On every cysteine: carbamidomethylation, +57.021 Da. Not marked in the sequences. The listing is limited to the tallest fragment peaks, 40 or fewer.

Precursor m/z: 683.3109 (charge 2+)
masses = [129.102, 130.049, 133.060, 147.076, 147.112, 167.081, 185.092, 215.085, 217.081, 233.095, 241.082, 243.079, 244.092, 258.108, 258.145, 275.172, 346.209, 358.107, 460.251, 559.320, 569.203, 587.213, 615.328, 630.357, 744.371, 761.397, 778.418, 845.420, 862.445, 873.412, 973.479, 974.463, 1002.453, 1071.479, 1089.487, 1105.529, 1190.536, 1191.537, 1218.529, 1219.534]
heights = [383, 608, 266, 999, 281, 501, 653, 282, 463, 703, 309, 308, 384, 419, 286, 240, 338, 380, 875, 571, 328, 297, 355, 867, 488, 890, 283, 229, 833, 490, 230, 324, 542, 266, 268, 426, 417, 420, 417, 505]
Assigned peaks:
y1 +K	147.112
y2 +Q	275.172
y3 +A	346.209
y4 +N	460.251
y5 +V	559.320
y6 +A	630.357
y7 +M	761.397
y8 +T	862.445
y10 +DQ	1105.529
y1-H2O	129.102
y2-NH3	258.145
y7-NH3	744.371
y8-NH3	845.420
y9-NH3	973.479
y11-NH3	1219.534
b2-H2O	243.079
b3-H2O	358.107
b5-H2O	587.213
a2	233.095
DQ internal	244.092
Possible peptides:
- EMDQTMAVNAQK	very strong
Modified residues: none
Formula: C54H92N16O21S2
Monoisotopic mass: 1364.6064 Da
Precursor error: +0.6 ppm
Share of listed intensity explained: 52%
Bonds covered: 9 of 11
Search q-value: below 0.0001
Protein match: UMP-CMP kinase (CMPK1, A0A6J2BGB4)
Organism: Zalophus californianus
Neutral mass: 1364.607 Da
Residues whose order the peaks leave open: E1-M2, D3-Q4
Probably mixed in: RVEVMEEESEQ (2+, m/z 682.81): y1 147.076, b5 615.328, b7 873.412, b8 1002.453, b9 1089.487, b10 1218.529

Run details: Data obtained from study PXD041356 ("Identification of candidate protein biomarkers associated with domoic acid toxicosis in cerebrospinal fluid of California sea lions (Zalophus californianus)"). Taxon: Zalophus californianus. Proteomics of cerebrospinal fluid from stranded California sea lions to find candidate biomarkers of domoic acid toxicosis. Animals were grouped as acute toxicosis (n=8), chronic toxicosis (n=19) or no toxicosis (n=13), with 40 post-mortem CSF samples analysed label-free. Recorded for this sample: material: cerebrospinal fluid; setting: stranded animals in rehabilitation, collected post-mortem. The protease used was trypsin. Run on Orbitrap Fusion Lumos.